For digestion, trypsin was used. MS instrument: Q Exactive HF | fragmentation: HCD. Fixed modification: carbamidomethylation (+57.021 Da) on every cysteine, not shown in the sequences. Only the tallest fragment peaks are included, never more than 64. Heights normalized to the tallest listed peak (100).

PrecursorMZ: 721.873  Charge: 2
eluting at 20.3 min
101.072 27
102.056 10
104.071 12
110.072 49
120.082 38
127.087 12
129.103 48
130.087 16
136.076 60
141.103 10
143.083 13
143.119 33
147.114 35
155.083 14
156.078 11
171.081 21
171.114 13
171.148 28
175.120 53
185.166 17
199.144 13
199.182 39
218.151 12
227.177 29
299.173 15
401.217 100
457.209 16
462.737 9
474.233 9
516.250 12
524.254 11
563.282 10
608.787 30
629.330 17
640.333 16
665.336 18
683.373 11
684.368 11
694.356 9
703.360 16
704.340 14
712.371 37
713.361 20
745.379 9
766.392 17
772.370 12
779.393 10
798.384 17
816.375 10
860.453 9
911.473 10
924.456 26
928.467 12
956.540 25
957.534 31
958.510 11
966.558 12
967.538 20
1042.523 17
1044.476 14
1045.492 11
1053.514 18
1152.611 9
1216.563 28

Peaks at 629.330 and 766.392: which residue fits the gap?
Subtraction gives 137.062, which matches the residue mass of histidine (H) (137.059).

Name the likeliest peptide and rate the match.
ILYEGTHLDPER
Probability correct: 0.99

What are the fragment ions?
{"102.056": "immonium E", "110.072": "immonium H", "136.076": "immonium Y", "175.120": "y1", "199.182": "a2", "227.177": "b2", "401.217": "y3", "462.737": "y8^2+", "516.250": "y4", "608.787": "y10^2+", "629.330": "y5", "665.336": "y11^2+", "713.361": "parent-NH3^2+", "766.392": "y6", "924.456": "y8", "1042.523": "b9", "1053.514": "y9", "1216.563": "y10"}